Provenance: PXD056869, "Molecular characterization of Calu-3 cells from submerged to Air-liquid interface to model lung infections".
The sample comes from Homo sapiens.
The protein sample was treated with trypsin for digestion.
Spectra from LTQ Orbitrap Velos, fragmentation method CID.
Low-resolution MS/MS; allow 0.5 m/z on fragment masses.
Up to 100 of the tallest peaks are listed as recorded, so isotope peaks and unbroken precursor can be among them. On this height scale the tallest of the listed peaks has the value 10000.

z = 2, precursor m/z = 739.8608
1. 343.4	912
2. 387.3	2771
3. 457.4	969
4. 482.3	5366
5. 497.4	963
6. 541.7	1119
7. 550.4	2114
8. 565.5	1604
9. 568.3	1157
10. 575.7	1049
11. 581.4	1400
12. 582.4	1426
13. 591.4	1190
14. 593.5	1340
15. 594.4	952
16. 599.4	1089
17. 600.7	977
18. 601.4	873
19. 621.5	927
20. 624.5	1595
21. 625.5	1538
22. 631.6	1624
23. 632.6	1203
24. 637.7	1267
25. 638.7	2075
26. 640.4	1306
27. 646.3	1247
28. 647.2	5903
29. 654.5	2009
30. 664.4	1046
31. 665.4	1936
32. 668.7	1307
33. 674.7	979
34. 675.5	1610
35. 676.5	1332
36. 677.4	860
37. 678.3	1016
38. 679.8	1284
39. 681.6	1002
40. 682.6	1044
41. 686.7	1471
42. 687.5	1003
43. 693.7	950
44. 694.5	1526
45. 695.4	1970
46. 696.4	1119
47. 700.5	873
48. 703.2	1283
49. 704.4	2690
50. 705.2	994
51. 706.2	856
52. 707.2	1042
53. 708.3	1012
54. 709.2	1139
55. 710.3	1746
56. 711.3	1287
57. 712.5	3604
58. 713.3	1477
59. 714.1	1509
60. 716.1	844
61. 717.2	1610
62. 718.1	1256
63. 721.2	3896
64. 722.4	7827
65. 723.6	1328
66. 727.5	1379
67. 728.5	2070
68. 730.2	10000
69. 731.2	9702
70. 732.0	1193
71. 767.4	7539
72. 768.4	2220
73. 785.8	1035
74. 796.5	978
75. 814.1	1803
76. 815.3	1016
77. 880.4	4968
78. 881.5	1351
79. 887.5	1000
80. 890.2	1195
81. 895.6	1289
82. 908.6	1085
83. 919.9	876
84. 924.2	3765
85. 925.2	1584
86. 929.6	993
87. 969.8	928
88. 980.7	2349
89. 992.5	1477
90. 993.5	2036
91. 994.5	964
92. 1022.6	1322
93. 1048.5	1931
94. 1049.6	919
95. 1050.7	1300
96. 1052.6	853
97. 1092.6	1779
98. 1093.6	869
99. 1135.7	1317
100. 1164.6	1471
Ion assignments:
mz,ion
387.3,y3
550.4,y4
710.3,y5
767.4,y6
880.4,y7
993.5,y8
1164.6,y10
647.2,y11^2+
599.4,b6
712.5,b7
929.6,b9
1092.6,b10
581.4,b6-H2O
694.5,b7-H2O
713.3,b7 13C
768.4,y6 13C
881.5,y7 13C
994.5,y8 13C
1093.6,b10 13C
Leading candidate: SVQNGLLGC[Carbamidomethyl]YPDR - firm, 99%
Mods: carbamidomethylation on C9
Elemental formula: C62H99N19O21S
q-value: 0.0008
Source protein: IgGFc-binding protein (FCGBP, Q9Y6R7)
Residues: 848-860
Protein's organism: Homo sapiens
Specificity: one end was not made by the enzyme
Order taken from the database: S1-V2, N4-G5, P11-R13